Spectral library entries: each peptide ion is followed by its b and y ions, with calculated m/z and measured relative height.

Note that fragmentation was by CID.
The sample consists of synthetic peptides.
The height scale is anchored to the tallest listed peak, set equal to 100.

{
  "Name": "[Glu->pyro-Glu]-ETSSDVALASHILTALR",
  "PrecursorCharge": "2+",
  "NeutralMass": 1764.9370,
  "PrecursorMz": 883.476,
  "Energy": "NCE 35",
  "mz": [288.203, 300.119, 359.240, 387.151, 455.777, 460.288, 491.296, 502.178, 547.838, 573.372, 583.356, 601.246, 632.890, 672.284, 686.456, 690.404, 704.359, 733.920, 777.436, 785.368, 823.515, 856.405, 910.547, 943.437, 981.584, 1080.496, 1094.668, 1165.705, 1193.580, 1264.774, 1306.664, 1379.801, 1407.711, 1478.749, 1591.833],
  "int": [1, 5, 4, 1, 2, 15, 2, 29, 5, 37, 16, 30, 23, 49, 22, 4, 3, 3, 3, 15, 34, 9, 75, 2, 100, 6, 57, 61, 14, 4, 11, 1, 3, 2, 5],
  "label": ["y2+", "b3+", "y3+", "b4+", "y8++", "y4+", "y9++", "b5+", "y10++", "y5+", "y11++", "b6+", "y12++", "b7+", "y6+", "y13++", "b14++", "y14++", "y15++", "b8+", "y7+", "b9+", "y8+", "b10+", "y9+", "b11+", "y10+", "y11+", "b12+", "y12+", "b13+", "y13+", "b14+", "b15+", "b16+"]
}

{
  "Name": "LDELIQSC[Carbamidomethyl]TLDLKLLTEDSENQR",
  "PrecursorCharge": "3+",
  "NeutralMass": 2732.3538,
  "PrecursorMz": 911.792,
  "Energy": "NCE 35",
  "mz": [358.161, 417.220, 439.186, 471.245, 489.710, 546.263, 584.329, 602.794, 633.295, 666.841, 712.388, 723.383, 748.322, 765.398, 780.897, 799.420, 821.940, 837.439, 877.365, 878.482, 887.963, 929.006, 959.450, 967.978, 978.412, 993.527, 1011.494, 1051.040, 1060.498, 1075.523, 1091.496, 1094.556, 1132.065, 1159.078, 1173.582, 1188.607, 1204.580, 1216.099, 1253.129, 1280.128, 1288.609, 1310.642, 1401.693, 1445.759, 1529.788, 1642.872],
  "int": [10, 3, 1, 14, 3, 4, 12, 2, 12, 9, 9, 12, 11, 6, 11, 7, 7, 8, 16, 13, 11, 4, 5, 26, 31, 4, 61, 6, 9, 100, 10, 13, 63, 5, 7, 20, 5, 7, 16, 3, 7, 6, 5, 3, 1, 1],
  "label": ["b3+", "y3+", "y7++", "b4+", "y8++", "y4+", "b5+", "y10++", "y5+", "y11++", "b6+", "y12++", "y6+", "b13++", "y13++", "b7+", "b14++", "y14++", "y7+", "b15++", "y15++", "b16++", "b8+", "y16++", "y8+", "b17++", "y17++", "b18++", "b9+", "y18++", "y9+", "b19++", "y19++", "b20++", "b10+", "y20++", "y10+", "b21++", "y21++", "b22++", "b11+", "y22++", "b12+", "y12+", "b13+", "b14+"]
}

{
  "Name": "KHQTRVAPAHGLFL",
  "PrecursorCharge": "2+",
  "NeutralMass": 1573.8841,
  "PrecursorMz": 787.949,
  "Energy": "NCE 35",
  "mz": [266.161, 279.170, 394.220, 413.235, 449.276, 495.267, 540.819, 563.815, 586.335, 592.326, 648.868, 651.369, 655.372, 657.372, 722.402, 723.902, 750.437, 754.425, 821.474, 825.462, 918.527, 924.530, 989.564, 1080.631, 1126.623, 1181.679, 1309.738],
  "int": [3, 2, 1, 4, 1, 3, 4, 24, 17, 19, 76, 5, 7, 24, 100, 68, 8, 41, 50, 6, 2, 2, 16, 2, 8, 5, 9],
  "label": ["b2+", "y2+", "b3+", "y8++", "y4+", "b4+", "y10++", "b10++", "y5+", "b11++", "b12++", "b5+", "y12++", "y6+", "b13++", "y13++", "b6+", "y7+", "b7+", "y8+", "b8+", "y9+", "b9+", "y10+", "b10+", "y11+", "y12+"]
}

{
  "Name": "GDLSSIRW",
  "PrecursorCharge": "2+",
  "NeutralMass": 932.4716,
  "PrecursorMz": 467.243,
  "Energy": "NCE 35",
  "mz": [173.056, 205.097, 286.140, 361.198, 365.198, 373.172, 381.219, 438.732, 460.204, 474.282, 561.314, 573.288, 648.346, 729.389, 761.430],
  "int": [5, 44, 30, 35, 6, 36, 62, 11, 11, 37, 87, 14, 100, 79, 11],
  "label": ["b2+", "y1+", "b3+", "y2+", "b7++", "b4+", "y6++", "y7++", "b5+", "y3+", "y4+", "b6+", "y5+", "b7+", "y6+"]
}

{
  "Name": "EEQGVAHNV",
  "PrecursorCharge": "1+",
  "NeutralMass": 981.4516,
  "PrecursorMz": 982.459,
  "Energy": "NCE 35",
  "mz": [369.188, 440.225, 444.173, 539.294, 543.241, 596.315, 614.278, 724.374, 751.337, 853.416, 865.380],
  "int": [60, 43, 1, 4, 4, 32, 9, 14, 100, 16, 96],
  "label": ["y3+", "y4+", "b4+", "y5+", "b5+", "y6+", "b6+", "y7+", "b7+", "y8+", "b8+"]
}

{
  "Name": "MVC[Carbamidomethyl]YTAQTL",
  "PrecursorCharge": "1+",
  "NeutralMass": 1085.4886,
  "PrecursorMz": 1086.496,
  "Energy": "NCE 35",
  "mz": [361.208, 391.147, 533.293, 554.210, 655.258, 696.356, 726.295, 854.354, 856.387, 955.401],
  "int": [1, 6, 6, 7, 18, 7, 41, 62, 20, 100],
  "label": ["y3+", "b3+", "y5+", "b4+", "b5+", "y6+", "b6+", "b7+", "y7+", "b8+"]
}

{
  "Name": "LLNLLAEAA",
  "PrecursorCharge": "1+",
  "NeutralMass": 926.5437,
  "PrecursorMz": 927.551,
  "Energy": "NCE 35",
  "mz": [341.218, 454.302, 567.386, 587.340, 638.424, 701.383, 767.466, 814.467, 838.503],
  "int": [4, 5, 13, 2, 16, 1, 39, 4, 100],
  "label": ["b3+", "b4+", "b5+", "y6+", "b6+", "y7+", "b7+", "y8+", "b8+"]
}

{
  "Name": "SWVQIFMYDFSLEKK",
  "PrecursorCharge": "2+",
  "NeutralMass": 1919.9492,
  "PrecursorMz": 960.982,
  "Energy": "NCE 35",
  "mz": [274.119, 275.208, 373.187, 404.250, 433.735, 501.246, 515.266, 517.334, 580.786, 604.366, 614.330, 654.321, 710.863, 751.435, 761.398, 774.892, 824.426, 866.462, 887.929, 892.439, 917.466, 1029.525, 1055.502, 1160.566, 1170.529, 1307.634, 1317.597, 1420.718, 1548.777, 1646.756, 1647.845, 1774.851],
  "int": [5, 2, 8, 2, 1, 8, 2, 4, 3, 7, 15, 2, 2, 45, 14, 27, 42, 26, 5, 11, 18, 33, 6, 38, 9, 100, 3, 29, 13, 4, 7, 2],
  "label": ["b2+", "y2+", "b3+", "y3+", "y7++", "b4+", "y8++", "y4+", "y9++", "y5+", "b5+", "y10++", "y11++", "y6+", "b6+", "y12++", "y13++", "y7+", "b14++", "b7+", "y14++", "y8+", "b8+", "y9+", "b9+", "y10+", "b10+", "y11+", "y12+", "b13+", "y13+", "b14+"]
}

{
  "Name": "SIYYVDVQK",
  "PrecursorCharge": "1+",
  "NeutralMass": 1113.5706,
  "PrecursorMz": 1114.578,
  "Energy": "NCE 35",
  "mz": [364.187, 374.240, 489.267, 527.250, 588.335, 626.318, 741.345, 751.398, 840.414, 914.462, 968.472, 1027.546],
  "int": [27, 39, 89, 39, 53, 30, 71, 71, 41, 100, 11, 2],
  "label": ["b3+", "y3+", "y4+", "b4+", "y5+", "b5+", "b6+", "y6+", "b7+", "y7+", "b8+", "y8+"]
}

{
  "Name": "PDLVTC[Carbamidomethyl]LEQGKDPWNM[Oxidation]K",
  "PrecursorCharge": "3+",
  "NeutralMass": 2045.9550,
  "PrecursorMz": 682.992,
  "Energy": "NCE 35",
  "mz": [213.087, 294.148, 326.171, 346.165, 403.679, 408.191, 425.239, 467.726, 496.237, 526.287, 560.266, 594.270, 621.313, 624.788, 691.323, 727.353, 761.345, 799.402, 806.350, 811.869, 820.393, 861.403, 877.414, 917.945, 928.444, 934.445, 950.932, 975.458, 991.467, 1056.503, 1113.525, 1119.525],
  "int": [13, 2, 24, 2, 2, 4, 11, 1, 4, 4, 6, 3, 4, 4, 39, 2, 18, 6, 9, 100, 4, 58, 5, 71, 7, 4, 1, 32, 5, 3, 2, 2],
  "label": ["b2+", "y2+", "b3+", "y5++", "y6++", "y3+", "b4+", "y7++", "y8++", "b5+", "y9++", "y4+", "b11++", "y10++", "y5+", "b13++", "y12++", "b7+", "y6+", "y13++", "b14++", "y14++", "b15++", "y15++", "b8+", "y7+", "b16++", "y16++", "y8+", "b9+", "b10+", "y9+"]
}

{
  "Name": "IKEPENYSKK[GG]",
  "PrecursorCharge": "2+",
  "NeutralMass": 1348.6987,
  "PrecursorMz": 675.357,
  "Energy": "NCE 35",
  "mz": [242.186, 261.156, 371.229, 389.251, 476.283, 490.246, 554.767, 597.324, 618.815, 639.346, 711.367, 753.389, 874.430, 882.432, 961.463, 979.484, 1089.557, 1108.527],
  "int": [7, 6, 31, 6, 13, 4, 10, 21, 21, 6, 4, 10, 3, 1, 5, 100, 11, 32],
  "label": ["b2+", "y1+", "b3+", "y2+", "y3+", "y7++", "y8++", "b5+", "y9++", "y4+", "b6+", "y5+", "b7+", "y6+", "b8+", "y7+", "b9+", "y8+"]
}

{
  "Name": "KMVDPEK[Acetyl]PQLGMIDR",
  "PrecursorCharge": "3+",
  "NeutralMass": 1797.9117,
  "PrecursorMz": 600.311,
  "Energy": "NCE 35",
  "mz": [260.143, 267.639, 290.146, 352.692, 359.211, 403.230, 416.721, 435.723, 465.247, 474.238, 484.250, 534.270, 548.279, 550.300, 571.291, 591.292, 633.332, 663.348, 698.852, 700.333, 704.376, 720.861, 755.394, 770.395, 812.907, 832.435, 835.916, 870.439, 929.487, 1095.550],
  "int": [2, 1, 2, 3, 6, 6, 1, 28, 61, 17, 3, 11, 19, 8, 4, 100, 11, 17, 7, 7, 14, 11, 3, 2, 4, 2, 1, 40, 33, 2],
  "label": ["b2+", "y4++", "y2+", "y6++", "b3+", "y3+", "y7++", "b7++", "y8++", "b4+", "b8++", "y4+", "b9++", "y9++", "b5+", "y5+", "b11++", "y11++", "b12++", "b6+", "y6+", "y12++", "b13++", "y13++", "b14++", "y7+", "y14++", "b7+", "y8+", "b9+"]
}